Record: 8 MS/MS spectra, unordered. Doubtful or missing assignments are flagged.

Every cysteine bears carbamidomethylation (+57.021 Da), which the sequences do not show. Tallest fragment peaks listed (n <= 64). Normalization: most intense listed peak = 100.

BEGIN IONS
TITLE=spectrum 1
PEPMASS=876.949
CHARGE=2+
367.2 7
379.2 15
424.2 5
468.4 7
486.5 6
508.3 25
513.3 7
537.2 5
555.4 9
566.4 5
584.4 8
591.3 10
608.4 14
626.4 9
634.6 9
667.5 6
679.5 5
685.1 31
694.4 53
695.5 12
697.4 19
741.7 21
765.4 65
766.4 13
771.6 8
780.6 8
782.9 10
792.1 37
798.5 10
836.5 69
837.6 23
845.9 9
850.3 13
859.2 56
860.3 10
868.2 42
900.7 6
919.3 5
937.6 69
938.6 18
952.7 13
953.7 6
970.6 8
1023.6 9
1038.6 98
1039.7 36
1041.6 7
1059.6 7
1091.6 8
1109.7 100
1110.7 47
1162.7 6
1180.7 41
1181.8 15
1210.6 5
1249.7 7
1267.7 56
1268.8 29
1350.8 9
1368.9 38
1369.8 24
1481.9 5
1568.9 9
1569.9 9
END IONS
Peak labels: 379.2 (y3 +GHR(+10.01)), 508.3 (y4 +E), 694.4 (y5 +W), 765.4 (y6 +A), 836.5 (y7 +A), 937.6 (y8 +T), 1038.6 (y9 +T), 1109.7 (y10 +A), 1180.7 (y11 +A), 1267.7 (y12 +S), 634.6 (y12^2), 1368.9 (y13 +T), 685.1 (y13^2), 1481.9 (y14 +I), 741.7 (y14^2), 792.1 (y15^2 +T), 486.5 (b5), 1059.6 (b12), 1568.9 (b16), 1091.6 (y10-18), 1162.7 (y11-18), 1249.7 (y12-18), 1350.8 (y13-18), 782.9 (y15-18^2), 367.2 (b4-18), 468.4 (b5-18), 555.4 (b6-18), 626.4 (b7-18), 697.4 (b8-18), 798.5 (b9-18), 970.6 (b11-18), 1041.6 (b12-18), 868.2 (precursor-18^2), 695.5 (y5 iso1), 766.4 (y6 iso1), 837.6 (y7 iso1), 938.6 (y8 iso1), 1039.7 (y9 iso1), 1110.7 (y10 iso1), 1181.8 (y11 iso1), 1268.8 (y12 iso1), 1369.8 (y13 iso1), 1569.9 (b16 iso1)
Suggested sequence: GITITSAATTAAWEGHR(+10.01), probability 0.99

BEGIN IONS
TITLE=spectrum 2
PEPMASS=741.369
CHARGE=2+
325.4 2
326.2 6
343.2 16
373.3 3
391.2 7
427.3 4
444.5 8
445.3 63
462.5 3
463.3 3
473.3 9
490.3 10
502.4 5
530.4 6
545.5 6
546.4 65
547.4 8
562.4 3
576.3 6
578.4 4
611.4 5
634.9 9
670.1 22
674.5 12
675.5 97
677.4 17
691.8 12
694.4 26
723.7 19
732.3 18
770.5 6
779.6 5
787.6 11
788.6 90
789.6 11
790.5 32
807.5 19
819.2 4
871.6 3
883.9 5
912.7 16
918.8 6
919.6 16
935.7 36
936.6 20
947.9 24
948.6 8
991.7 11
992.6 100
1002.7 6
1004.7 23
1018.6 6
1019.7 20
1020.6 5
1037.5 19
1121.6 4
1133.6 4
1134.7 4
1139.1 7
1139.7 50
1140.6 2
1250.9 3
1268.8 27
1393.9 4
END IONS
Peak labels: 445.3 (y3 +PYR(+10.01)), 546.4 (y4 +T), 675.5 (y5 +E), 788.6 (y6 +I), 935.7 (y7 +F), 992.6 (y8 +G), 1139.7 (y9 +F), 1268.8 (y10 +E), 634.9 (y10^2), 691.8 (y11^2 +N), 343.2 (b3 +VNE), 490.3 (b4 +F), 694.4 (b6 +GF), 807.5 (b7 +I), 1037.5 (b9 +ET), 427.3 (y3-18), 770.5 (y6-18), 1250.9 (y10-18), 326.2 (b3-17), 473.3 (b4-17), 530.4 (b5-17), 677.4 (b6-17), 790.5 (b7-17), 919.6 (b8-17), 1019.7 (b9-18), 462.5 (a4), 779.6 (a7), 732.3 (precursor-18^2), 789.6 (y6 iso1), 1140.6 (y9 iso1)
Suggested sequence: VNEFGFIETPYR(+10.01), probability 0.99

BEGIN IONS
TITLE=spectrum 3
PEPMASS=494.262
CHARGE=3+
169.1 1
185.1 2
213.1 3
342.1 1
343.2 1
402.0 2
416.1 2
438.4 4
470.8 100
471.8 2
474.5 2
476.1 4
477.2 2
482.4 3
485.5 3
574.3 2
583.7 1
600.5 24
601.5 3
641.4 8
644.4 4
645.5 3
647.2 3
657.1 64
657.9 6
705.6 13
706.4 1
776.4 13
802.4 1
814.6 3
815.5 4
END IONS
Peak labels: 802.4 (y7), 600.5 (y11^2), 657.1 (y12^2 +I), 438.4 (y12^3), 470.8 (y13^3 +P), 776.4 (b8), 705.6 (y13^2 or y6)
Suggested sequence: APIGRPSPMSPWGK, probability 0.80

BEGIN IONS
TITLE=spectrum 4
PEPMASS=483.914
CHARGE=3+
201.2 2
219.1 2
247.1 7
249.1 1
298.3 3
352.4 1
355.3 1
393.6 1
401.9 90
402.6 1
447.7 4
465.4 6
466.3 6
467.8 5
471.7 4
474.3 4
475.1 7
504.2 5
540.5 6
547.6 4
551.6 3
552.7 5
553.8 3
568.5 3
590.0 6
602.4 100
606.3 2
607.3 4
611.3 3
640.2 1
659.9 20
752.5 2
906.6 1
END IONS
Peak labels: 602.4 (y10^2), 401.9 (y10^3), 659.9 (y11^2 +D), 247.1 (b2 +MD), 219.1 (a2)
Suggested sequence: MDPVIGR(+10.01)DEEIR(+10.01), probability 0.99

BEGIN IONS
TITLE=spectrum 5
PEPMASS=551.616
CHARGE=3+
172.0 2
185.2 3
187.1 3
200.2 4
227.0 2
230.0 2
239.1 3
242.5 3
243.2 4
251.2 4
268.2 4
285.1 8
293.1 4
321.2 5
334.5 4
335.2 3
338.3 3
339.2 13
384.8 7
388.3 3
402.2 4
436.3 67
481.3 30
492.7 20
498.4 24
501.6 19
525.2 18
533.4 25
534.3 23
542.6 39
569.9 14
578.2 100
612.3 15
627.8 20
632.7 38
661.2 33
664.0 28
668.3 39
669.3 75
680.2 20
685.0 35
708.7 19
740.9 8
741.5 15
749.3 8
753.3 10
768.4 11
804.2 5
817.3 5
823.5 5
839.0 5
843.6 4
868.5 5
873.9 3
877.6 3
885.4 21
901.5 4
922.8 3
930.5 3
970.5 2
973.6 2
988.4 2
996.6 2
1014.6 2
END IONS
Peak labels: 339.2 (y3 +PSK(+8.01)), 612.3 (y5 +CI), 669.3 (y6 +G), 768.4 (y7 +V), 384.8 (y7^2), 498.4 (y9^2 +LN), 578.2 (y10^2 +C), 627.8 (y11^2 +V), 685.0 (y13^2 +GG), 741.5 (y14^2 +L), 172.0 (b2 +GN), 285.1 (b3 +L), 885.4 (b9), 492.7 (b10^2 +V), 321.2 (y3-18), 268.2 (b3-17), 481.3 (b6-17), 753.3 (b8-18)
Suggested sequence: GNLGGVCLNVGCIPSK(+8.01), probability 0.99

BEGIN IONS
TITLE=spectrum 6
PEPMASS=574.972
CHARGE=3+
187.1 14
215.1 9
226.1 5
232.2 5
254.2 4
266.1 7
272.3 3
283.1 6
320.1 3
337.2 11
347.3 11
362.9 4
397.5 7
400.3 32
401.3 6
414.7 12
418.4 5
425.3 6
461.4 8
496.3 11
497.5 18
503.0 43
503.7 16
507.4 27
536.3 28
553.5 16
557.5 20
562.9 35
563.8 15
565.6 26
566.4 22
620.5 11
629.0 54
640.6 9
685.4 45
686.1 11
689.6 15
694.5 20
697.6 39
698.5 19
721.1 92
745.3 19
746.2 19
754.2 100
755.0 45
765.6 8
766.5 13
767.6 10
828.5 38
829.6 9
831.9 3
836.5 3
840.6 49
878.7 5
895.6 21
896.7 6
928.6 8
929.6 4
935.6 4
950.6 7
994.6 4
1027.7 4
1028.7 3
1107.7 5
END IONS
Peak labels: 828.5 (y7), 414.7 (y7^2), 507.4 (y9^2 +GK), 629.0 (y11^2 +NE), 685.4 (y12^2 +L), 721.1 (y13^2 +A), 283.1 (b2 +(+26.02)-QQ), 895.6 (b8), 266.1 (b2-17), 337.2 (b3-17), 829.6 (y7 iso1), 896.7 (b8 iso1)
Suggested sequence: (+26.02)-QQALNEGKPENIVEK, probability 0.80

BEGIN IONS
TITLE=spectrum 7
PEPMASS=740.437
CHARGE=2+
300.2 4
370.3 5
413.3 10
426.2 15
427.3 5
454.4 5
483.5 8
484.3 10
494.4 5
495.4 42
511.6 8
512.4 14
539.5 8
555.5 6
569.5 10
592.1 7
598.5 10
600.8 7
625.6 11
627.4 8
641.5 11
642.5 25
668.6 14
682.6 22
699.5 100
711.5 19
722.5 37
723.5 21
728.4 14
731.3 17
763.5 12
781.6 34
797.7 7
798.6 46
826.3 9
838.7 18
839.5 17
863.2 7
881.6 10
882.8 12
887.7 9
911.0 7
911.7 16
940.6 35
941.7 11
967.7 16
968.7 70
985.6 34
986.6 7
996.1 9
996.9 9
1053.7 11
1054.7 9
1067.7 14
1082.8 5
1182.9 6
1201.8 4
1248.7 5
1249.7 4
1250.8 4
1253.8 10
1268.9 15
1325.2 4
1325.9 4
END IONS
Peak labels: 495.4 (y5), 642.5 (y6 +F), 699.5 (y7 +G), 798.6 (y8 +V), 911.7 (y9 +L), 968.7 (y10 +G), 1067.7 (y11 +V), 592.1 (y12^2 +D), 1253.8 (y13 +A), 627.4 (y13^2), 413.3 (b4), 512.4 (b5 +V), 569.5 (b6 +G), 682.6 (b7 +L), 781.6 (b8 +V), 838.7 (b9 +G), 985.6 (b10 +F), 1082.8 (b11 +P), 1268.9 (b13 +SV), 1325.9 (b14 +G), 494.4 (b5-18), 763.5 (b8-18), 967.7 (b10-18), 1250.8 (b13-18), 484.3 (a5), 986.6 (b10 iso1)
Suggested sequence: LLADVGLVGFPSVGK(+8.01), probability 0.99

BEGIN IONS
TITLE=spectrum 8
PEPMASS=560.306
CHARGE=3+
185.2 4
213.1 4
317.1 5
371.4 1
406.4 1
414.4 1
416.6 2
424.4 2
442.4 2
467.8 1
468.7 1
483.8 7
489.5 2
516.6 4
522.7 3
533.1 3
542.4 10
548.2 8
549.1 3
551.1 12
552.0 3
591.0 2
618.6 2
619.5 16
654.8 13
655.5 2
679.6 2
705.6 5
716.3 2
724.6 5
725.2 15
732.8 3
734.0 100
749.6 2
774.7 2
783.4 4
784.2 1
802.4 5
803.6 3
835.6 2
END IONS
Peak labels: 591.0 (y12^2), 619.5 (y13^2 +G), 654.8 (y14^2 +A), 705.6 (y15^2 +T), 734.0 (y16^2 +G), 783.4 (y17^2 +V), 213.1 (b2 +IV), 442.4 (b5 +GTA), 802.4 (y8-18), 185.2 (a2), 725.2 (y16-18^2 or y16-17^2), 803.6 (y8-18 iso1)
Suggested sequence: IVGTAGGGM(+15.99)VAVTVTGHK(+8.01), probability 0.90

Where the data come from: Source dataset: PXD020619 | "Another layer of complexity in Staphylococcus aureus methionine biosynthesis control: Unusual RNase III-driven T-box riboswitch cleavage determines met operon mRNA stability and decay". Sample source (organism): Staphylococcus aureus subsp. aureus str. Newman. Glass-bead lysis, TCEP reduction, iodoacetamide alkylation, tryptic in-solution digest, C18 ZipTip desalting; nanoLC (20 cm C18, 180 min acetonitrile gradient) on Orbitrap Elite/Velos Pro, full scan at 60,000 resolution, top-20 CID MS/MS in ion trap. The proteins underwent trypsin digestion. Low-resolution MS/MS; allow 0.5 m/z on fragment masses.